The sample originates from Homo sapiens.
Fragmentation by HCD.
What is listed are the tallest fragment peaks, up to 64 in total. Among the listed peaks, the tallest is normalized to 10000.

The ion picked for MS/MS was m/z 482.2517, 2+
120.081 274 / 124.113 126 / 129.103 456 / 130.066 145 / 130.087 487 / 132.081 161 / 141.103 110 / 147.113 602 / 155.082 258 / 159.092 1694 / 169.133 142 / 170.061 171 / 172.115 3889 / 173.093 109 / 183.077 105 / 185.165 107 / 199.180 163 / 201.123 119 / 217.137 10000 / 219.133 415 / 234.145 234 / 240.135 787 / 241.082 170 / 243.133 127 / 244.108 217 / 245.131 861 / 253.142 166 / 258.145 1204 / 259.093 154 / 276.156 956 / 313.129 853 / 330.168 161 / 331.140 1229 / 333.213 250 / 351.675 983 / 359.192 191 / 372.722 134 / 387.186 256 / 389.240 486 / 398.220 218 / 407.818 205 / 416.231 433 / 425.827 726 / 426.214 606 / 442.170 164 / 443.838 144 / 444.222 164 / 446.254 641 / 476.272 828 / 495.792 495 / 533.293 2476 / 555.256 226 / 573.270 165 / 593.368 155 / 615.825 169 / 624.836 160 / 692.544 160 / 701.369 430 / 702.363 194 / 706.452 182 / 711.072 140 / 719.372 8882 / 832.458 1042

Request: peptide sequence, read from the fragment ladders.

The neutral mass of the precursor (m/z 482.2517, 2+) is 962.489 Da.

y series | from C-terminus | start H2O + H+ (19.018):
y1 147.113: +128.095 = K
y2 276.156: +129.043 = E
y3 389.240: +113.084 = L/I
y4 476.272: +87.032 = S
y5 533.293: +57.021 = G
y6 719.372: +186.079 = W
y7 832.458: +113.086 = L/I
The last y ion falls 131.04 short of MH+, which corresponds to M

Calculated mass 962.490 Da; matched peptide MIWGSIEK. The steps do not tell L from I, so the letters chosen there are not shown by the ladders.

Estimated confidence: near certain
Peak identities:
- a2, 217.137
- y6, 719.372
- y5, 533.293
- immonium W, 159.092
- internal WGS, 331.140
- y2-H2O, 258.145
- y7, 832.458
- y6-NH3++, 351.675
- y2, 276.156
- b2, 245.131
- internal WGS-H2O, 313.129
- y4, 476.272
- y1, 147.113
- y1-NH3, 130.087
- y3, 389.240
- y1-H2O, 129.103
- y6-H2O, 701.369
- internal GSIE, 387.186
- internal WG, 244.108
- internal IWGS, 444.222
- internal SIE, 330.168
- internal IE, 243.133
- internal SI, 201.123